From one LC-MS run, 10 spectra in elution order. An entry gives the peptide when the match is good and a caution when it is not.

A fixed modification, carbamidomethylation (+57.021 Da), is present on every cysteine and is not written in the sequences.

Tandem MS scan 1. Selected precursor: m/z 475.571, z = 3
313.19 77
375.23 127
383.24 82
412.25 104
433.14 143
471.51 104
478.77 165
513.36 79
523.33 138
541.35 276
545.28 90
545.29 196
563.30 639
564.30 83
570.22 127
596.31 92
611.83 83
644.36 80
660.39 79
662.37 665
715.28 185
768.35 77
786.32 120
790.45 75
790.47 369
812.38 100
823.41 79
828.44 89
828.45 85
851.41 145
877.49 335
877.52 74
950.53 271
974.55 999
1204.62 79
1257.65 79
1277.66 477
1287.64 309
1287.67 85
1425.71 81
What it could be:
  M(ox)STDPSKVSTIDK [99%]
Interpreted peaks: {"y3 +IDK": 375.23, "y5 +ST": 563.30, "y6 +V": 662.37, "y7 +K": 790.47, "y8 +S": 877.49, "y9 +P": 974.55, "y10^2 +D": 545.29, "y12 +ST": 1277.66, "y6-H2O": 644.36, "y9-H2O^2": 478.77, "b4-H2O": 433.14, "int. PSK": 313.19, "int. PSKV": 412.25}

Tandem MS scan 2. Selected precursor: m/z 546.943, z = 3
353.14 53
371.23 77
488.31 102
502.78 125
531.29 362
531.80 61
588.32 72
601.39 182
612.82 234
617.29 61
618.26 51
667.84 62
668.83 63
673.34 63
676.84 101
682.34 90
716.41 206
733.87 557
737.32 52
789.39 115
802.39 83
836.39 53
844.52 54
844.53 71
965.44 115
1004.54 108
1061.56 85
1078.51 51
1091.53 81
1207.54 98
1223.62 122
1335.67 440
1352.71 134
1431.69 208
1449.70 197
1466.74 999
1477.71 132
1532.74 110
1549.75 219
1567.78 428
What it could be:
  ATNQYGCKDIVEIK [99%]
Interpreted peaks: {"y4": 488.31, "y5 +I": 601.39, "y6 +D": 716.41, "y7 +K": 844.52, "y8 +C": 1004.54, "y8^2": 502.78, "y9 +G": 1061.56, "y9^2": 531.29, "y10^2 +Y": 612.82, "y11 +Q": 1352.71, "y11^2": 676.84, "y12 +N": 1466.74, "y12^2": 733.87, "y13 +T": 1567.78, "y3-H2O": 371.23, "y11-NH3": 1335.67, "y11-H2O^2": 667.84, "y12-NH3": 1449.70, "y13-H2O": 1549.75, "b6-NH3": 618.26, "b11-NH3^2": 617.29}

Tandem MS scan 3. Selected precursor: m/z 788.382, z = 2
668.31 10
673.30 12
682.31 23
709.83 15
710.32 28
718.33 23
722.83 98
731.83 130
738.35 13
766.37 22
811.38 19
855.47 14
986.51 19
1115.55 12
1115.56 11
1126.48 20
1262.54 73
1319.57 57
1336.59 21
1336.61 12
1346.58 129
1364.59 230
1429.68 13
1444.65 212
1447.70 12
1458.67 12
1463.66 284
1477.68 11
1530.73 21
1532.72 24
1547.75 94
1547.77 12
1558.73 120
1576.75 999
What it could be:
  MTEVEMNAIQNPAK [60%]
  other [40%]
Interpreted peaks: {"y8": 855.47, "y9 +M": 986.51, "y10 +E": 1115.55}

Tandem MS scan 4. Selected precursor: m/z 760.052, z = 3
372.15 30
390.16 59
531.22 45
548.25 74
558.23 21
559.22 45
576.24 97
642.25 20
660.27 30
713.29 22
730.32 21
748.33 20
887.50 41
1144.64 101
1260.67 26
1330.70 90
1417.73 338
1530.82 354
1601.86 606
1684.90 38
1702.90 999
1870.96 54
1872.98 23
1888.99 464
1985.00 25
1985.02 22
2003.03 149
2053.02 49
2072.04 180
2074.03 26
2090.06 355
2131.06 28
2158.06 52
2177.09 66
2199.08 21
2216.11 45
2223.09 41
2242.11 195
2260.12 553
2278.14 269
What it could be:
  TSSNWTALSADGSLKPNQTTAK [99%]
Interpreted peaks: {"y8": 887.50, "y11 +GSL": 1144.64, "y13 +AD": 1330.70, "y14 +S": 1417.73, "y15 +L": 1530.82, "y16 +A": 1601.86, "y17 +T": 1702.90, "y18 +W": 1888.99, "y19 +N": 2003.03, "y20 +S": 2090.06, "y21 +S": 2177.09, "b4": 390.16, "b5 +W": 576.24, "b7 +TA": 748.33, "y17-H2O": 1684.90, "y18-H2O": 1870.96, "y19-H2O": 1985.00, "y20-H2O": 2072.04, "b4-H2O": 372.15, "b5-H2O": 558.23, "b5-NH3": 559.22, "b6-NH3": 660.27, "b7-H2O": 730.32, "a5": 548.25, "prec": 2278.14}

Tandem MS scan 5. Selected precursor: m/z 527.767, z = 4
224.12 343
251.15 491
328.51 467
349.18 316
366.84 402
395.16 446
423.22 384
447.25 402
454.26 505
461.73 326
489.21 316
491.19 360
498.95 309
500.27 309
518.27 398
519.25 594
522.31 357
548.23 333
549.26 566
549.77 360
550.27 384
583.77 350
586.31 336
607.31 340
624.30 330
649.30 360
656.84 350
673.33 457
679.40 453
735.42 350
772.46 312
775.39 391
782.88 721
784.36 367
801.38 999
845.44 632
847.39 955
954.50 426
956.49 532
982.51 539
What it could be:
  HLSHLAWHDPLQEAYYK [90%]
Interpreted peaks: {"y5": 673.33, "y6 +Q": 801.38, "b2 +HL": 251.15, "b7": 845.44, "b7^2": 423.22, "b8 +H": 982.51, "b9^2 +D": 549.26, "b13^2": 782.88, "y6-NH3": 784.36, "a8": 954.50}

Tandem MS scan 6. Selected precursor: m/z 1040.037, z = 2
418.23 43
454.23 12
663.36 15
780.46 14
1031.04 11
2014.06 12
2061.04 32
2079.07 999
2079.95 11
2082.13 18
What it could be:
  NPIEVKVDAFSSSSTVPSSK [60%]
  other [40%]
Interpreted peaks: {"y4": 418.23, "b4": 454.23, "b7 +VKV": 780.46, "prec-H2O^2": 1031.04, "prec": 2079.07}

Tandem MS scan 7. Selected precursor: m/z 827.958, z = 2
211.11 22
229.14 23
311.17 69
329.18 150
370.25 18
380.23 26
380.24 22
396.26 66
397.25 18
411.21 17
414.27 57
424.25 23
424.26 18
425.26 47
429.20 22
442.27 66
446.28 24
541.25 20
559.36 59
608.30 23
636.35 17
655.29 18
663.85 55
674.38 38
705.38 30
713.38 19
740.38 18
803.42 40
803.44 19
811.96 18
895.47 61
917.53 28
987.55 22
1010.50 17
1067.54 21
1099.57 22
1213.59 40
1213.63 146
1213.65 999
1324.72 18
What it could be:
  LNTIPEAIEDLKNGK [99%]
Interpreted peaks: {"y4": 446.28, "y5 +L": 559.36, "y6 +D": 674.38, "y7 +E": 803.42, "y9 +AI": 987.55, "y11 +PE": 1213.65, "y12^2 +I": 663.85, "b3 +LNT": 329.18, "b4 +I": 442.27, "y10-NH3": 1099.57, "y13-H2O^2": 705.38, "b3-H2O": 311.17, "b4-H2O": 424.25, "a4": 414.27, "int. AIED": 429.20, "int. PEAIED": 655.29}

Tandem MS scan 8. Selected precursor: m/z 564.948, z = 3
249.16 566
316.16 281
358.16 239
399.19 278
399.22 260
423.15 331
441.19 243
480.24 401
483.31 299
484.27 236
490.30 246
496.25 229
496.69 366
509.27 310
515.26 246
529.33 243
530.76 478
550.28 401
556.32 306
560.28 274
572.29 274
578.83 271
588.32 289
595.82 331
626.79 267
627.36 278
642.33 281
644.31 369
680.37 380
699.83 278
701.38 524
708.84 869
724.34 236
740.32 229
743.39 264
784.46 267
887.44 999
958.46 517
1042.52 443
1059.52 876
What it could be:
  LYEDITAGEFLHER [90%]
Interpreted peaks: {"y5": 701.38, "y7 +GE": 887.44, "y8 +A": 958.46, "y9 +T": 1059.52, "y11^2 +DI": 644.31, "y12^2 +E": 708.84, "y12-H2O^2": 699.83, "a2": 249.16, "int. EDI": 358.16}

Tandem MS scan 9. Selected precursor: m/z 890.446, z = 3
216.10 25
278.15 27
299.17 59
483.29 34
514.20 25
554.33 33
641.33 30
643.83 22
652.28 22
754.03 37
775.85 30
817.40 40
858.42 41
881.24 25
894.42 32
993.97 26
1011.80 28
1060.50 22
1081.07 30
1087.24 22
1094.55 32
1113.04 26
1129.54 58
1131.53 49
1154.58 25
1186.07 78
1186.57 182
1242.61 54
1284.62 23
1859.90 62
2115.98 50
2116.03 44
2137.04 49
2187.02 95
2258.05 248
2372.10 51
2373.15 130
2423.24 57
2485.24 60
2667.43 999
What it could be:
  NAILAAEQAATSGVDKCM(ox)IWSAFAK [90%]
Interpreted peaks: {"y16^2": 894.42, "y18^2 +QA": 993.97, "y19 +E": 2115.98, "y20 +A": 2187.02, "y21 +A": 2258.05, "y22^2 +L": 1186.07, "y23^2 +I": 1242.61, "b3 +NAI": 299.17, "b5 +LA": 483.29, "b6 +A": 554.33, "y22^2 iso1": 1186.57}

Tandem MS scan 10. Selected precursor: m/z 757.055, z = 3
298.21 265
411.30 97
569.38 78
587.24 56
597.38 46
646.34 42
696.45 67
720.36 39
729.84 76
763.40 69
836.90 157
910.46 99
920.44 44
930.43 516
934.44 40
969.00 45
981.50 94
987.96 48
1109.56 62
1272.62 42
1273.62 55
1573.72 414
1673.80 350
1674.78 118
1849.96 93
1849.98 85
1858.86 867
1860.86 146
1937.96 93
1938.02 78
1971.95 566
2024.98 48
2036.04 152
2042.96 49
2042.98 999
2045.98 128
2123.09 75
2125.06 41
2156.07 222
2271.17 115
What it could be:
  ILALWVDDAYQAFEETTKR [99%]
Interpreted peaks: {"y6": 763.40, "y7 +F": 910.46, "y8 +A": 981.50, "y9 +Q": 1109.56, "y10 +Y": 1272.62, "y12^2 +DA": 729.84, "y13 +D": 1573.72, "y14^2 +V": 836.90, "y15 +W": 1858.86, "y16 +L": 1971.95, "y17 +A": 2042.98, "y18 +L": 2156.07, "b3 +ILA": 298.21, "b4 +L": 411.30, "b5 +W": 597.38, "b6 +V": 696.45, "y17-H2O": 2024.98, "a5": 569.38, "y10 iso1": 1273.62}

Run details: Origin (species): Chryseobacterium nematophagum. The study asks how Rhs toxin complexes (RtnA, RtnB, RtnC) of Chryseobacterium nematophagum are secreted and whether secretion depends on the type IX secretion system. Culture supernatant proteins (secretomes) from wild type and a T9SS mutant were compared by label-free proteomics, three replicates each. Conditions of this sample: material: culture supernatant (secreted proteins); genotype: wild type; time: overnight culture; extract: TCA precipitation. The sample was digested using trypsin. Analysis was carried out on timsTOF HT.